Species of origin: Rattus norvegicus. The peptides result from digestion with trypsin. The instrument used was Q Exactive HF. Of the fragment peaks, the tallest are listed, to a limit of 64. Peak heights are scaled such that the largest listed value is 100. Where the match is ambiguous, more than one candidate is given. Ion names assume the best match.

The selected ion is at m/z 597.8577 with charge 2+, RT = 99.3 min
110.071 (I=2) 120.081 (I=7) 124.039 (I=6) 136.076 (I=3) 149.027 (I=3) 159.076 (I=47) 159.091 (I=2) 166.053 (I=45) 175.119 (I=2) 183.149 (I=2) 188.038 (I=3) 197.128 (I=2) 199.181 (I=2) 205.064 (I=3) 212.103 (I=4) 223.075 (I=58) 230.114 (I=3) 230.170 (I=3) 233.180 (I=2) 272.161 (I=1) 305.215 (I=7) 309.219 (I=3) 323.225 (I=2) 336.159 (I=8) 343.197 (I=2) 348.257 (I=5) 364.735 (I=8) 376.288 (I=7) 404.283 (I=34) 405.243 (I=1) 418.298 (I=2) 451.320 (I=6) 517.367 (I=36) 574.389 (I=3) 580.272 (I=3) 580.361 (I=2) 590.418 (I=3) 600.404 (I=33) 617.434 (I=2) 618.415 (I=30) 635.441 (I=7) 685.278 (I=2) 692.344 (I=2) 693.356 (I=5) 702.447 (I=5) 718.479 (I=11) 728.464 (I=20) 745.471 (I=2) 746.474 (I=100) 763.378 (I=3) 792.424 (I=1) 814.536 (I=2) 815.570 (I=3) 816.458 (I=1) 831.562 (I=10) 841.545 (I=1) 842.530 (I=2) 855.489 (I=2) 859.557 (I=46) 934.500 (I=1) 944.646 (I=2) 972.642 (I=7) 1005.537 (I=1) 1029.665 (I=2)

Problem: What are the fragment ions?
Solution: 159.08 is y2-CH4SO, 166.05 is y1, 205.06 is y2-H2O, 212.10 is internal TQ-H2O, 223.08 is y2, 230.11 is internal TQ, 272.16 is y3-CH4SO, 305.22 is whole tag, 336.16 is y3, 343.20 is internal LTQ, 376.29 is a1, 404.28 is b1, 517.37 is b2, 590.42 is a3, 600.40 is b3-H2O, 618.42 is b3, 718.48 is a4, 728.46 is b4-H2O, 746.47 is b4, 831.56 is a5, 841.55 is b5-H2O, 842.53 is b5-NH3, 859.56 is b5, 944.65 is a6, 972.64 is b6, 1029.67 is b7

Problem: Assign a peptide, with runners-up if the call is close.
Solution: [TMTpro]-VLTQLLGM[Oxidation] [confident]

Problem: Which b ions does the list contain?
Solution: b1, b2, b3, b4, b5, b6 and b7.